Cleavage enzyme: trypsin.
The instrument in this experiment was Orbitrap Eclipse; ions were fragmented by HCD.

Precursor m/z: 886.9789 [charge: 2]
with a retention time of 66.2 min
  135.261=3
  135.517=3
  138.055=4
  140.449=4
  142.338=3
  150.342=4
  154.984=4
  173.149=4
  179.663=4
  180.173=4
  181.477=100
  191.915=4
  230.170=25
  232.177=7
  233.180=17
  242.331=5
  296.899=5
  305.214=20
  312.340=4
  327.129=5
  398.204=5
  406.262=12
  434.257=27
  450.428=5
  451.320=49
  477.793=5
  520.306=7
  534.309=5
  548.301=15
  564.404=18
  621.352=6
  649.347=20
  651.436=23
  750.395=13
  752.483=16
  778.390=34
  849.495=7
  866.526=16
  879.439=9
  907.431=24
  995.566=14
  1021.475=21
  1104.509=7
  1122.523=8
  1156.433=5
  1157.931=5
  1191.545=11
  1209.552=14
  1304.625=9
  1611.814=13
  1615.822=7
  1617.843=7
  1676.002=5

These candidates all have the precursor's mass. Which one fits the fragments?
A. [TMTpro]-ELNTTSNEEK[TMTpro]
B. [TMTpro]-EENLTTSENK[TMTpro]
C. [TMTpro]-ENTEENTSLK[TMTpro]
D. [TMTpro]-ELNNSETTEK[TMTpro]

[TMTpro]-ENTEENTSLK[TMTpro], listed as C. b and y ions with a match: 2 for A, 2 for B, 14 for C and 2 for D.

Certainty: 99%
Peaks accounted for:
| m/z | ion |
|---|---|
| 451.320 | y1+ |
| 778.390 | b4+ |
| 434.257 | b1+ |
| 907.431 | b5+ |
| 651.436 | y3+ |
| 1021.475 | b6+ |
| 649.347 | b3+ |
| 305.214 | tag ion |
| 564.404 | y2+ |
| 752.483 | y4+ |
| 866.526 | y5+ |
| 548.301 | b2+ |
| 1209.552 | b8+ |
| 995.566 | y6+ |
| 750.395 | a4+ |
| 406.262 | a1+ |
| 1191.545 | b8-H2O+ |
| 879.439 | a5+ |
| 1304.625 | b9-H2O+ |
| 1122.523 | b7+ |
| 849.495 | y5-NH3+ |
| 1104.509 | b7-H2O+ |
| 520.306 | a2+ |
| 621.352 | a3+ |